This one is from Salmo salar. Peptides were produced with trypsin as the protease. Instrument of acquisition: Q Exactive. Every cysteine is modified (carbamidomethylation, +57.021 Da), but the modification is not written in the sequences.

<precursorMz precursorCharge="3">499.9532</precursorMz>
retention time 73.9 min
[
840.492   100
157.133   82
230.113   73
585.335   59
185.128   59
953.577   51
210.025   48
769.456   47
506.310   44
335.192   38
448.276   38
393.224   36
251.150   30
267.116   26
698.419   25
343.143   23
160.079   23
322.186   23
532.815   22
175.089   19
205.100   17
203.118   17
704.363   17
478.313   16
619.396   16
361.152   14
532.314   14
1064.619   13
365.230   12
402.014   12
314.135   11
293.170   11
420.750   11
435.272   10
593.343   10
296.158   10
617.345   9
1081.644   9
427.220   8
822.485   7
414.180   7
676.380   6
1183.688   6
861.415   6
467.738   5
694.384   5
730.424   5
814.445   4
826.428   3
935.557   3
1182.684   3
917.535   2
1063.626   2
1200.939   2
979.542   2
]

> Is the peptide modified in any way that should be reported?
No.

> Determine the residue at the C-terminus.
K, that is, lysine.

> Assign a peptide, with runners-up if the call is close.
- LAMTQIAAIHISTK: 99%

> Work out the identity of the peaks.
840.492: y8 | 157.133: a2 | 230.113: internal TQ | 585.335: y5 | 185.128: b2 | 953.577: y9 | 769.456: y7 | 335.192: y3 | 448.276: y4 | 393.224: internal AAIH | 251.150: internal IH | 698.419: y6 | 343.143: internal MTQ-H2O | 322.186: internal AIH | 361.152: internal MTQ | 532.314: y10-H2O 2+ | 1064.619: y10-NH3 | 293.170: y5 2+ | 420.750: y8 2+ | 435.272: internal AIHI | 1081.644: y10 | 822.485: y8-H2O | 676.380: b13 2+ | 1182.684: y11 | 1063.626: y10-H2O